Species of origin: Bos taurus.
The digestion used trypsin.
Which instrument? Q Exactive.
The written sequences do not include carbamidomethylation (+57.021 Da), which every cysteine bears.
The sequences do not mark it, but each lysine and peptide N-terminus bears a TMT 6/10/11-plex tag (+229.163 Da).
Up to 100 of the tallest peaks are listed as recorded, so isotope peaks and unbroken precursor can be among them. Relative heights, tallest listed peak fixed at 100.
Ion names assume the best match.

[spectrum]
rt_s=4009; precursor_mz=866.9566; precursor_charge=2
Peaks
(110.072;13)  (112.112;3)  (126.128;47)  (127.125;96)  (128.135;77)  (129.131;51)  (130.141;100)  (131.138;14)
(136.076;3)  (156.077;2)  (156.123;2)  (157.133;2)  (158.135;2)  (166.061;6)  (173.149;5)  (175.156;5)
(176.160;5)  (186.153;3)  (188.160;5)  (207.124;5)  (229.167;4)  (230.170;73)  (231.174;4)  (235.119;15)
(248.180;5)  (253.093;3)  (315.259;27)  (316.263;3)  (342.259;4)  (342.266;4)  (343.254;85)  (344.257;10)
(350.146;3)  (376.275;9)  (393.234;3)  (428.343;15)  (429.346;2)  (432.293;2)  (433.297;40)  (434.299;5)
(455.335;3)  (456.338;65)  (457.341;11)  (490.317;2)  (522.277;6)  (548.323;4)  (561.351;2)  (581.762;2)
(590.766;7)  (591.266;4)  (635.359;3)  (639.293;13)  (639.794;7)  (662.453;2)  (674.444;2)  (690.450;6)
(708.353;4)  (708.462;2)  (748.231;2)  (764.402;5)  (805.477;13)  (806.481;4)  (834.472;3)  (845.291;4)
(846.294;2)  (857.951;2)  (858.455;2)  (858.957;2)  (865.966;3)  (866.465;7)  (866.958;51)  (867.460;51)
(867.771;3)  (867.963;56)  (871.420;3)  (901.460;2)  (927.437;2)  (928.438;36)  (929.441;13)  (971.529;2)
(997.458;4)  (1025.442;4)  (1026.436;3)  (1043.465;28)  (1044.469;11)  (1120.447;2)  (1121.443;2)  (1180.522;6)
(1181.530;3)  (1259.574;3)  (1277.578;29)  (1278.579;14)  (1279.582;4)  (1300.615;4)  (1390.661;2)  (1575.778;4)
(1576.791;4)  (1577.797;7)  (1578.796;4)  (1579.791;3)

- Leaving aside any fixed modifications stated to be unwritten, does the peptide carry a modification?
  Yes, this peptide has deamidation on N5.

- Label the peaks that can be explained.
  - y1 +K, 376.275
- y2 +G, 433.297
- y3 +D, 548.323
- y4 +C, 708.353
- y5 +Y, 871.420
- y6 +G, 928.438
- y7 +N[Deamidated], 1043.465
- y8 +H, 1180.522
- y8++, 590.766
- y9 +P, 1277.578
- y9++, 639.293
- y10 +I, 1390.661
- b1 +L, 343.254
- b2 +I, 456.338
- b4 +PH, 690.450
- b5 +N[Deamidated], 805.477
- b9, 1300.615
- y8-H2O++, 581.762
- y9-H2O, 1259.574
- a1, 315.259
- a2, 428.343
- a4, 662.453
- precursor-H2O++, 857.951
- precursor++, 866.958
- PH-CO internal, 207.124
- PH internal, 235.119
- HN[Deamidated] internal, 253.093
- PHN[Deamidated] internal, 350.146
- imm(H), 110.072
- imm(Y), 136.076
- tag ion, 230.170
- reporter ion, 126.128
- reporter ion, 127.125
- reporter ion, 128.135
- reporter ion, 129.131
- reporter ion, 130.141
- reporter ion, 131.138
- tag ion M+1, 231.174
- a1 M+1, 316.263
- b1 M+1, 344.257
- a2 M+1, 429.346
- y2 M+1, 434.299
- b2 M+1, 457.341
- y8++ M+1, 591.266
- y9++ M+1, 639.794
- b5 M+1, 806.481
- precursor-H2O++ M+1, 858.455
- precursor-H2O++ M+2, 858.957
- precursor++ M+1, 867.460
- precursor++ M+2, 867.963
- y6 M+1, 929.441
- y7 M+1, 1044.469
- y8 M+1, 1181.530
- y9 M+1, 1278.579
- y9 M+2, 1279.582

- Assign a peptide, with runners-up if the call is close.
  LIPHN[Deamidated]GYCDGK, probability 0.99

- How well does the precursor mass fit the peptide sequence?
  From the calculated m/z, 866.9583, an error of -1.9 ppm follows.

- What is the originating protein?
  Retinol-binding protein 4 (RBP4, P18902), residues 167 to 177.

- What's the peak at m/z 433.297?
  The ion at m/z 433.297 is y2, corresponding to the last 2 residues (GK), charge 1+.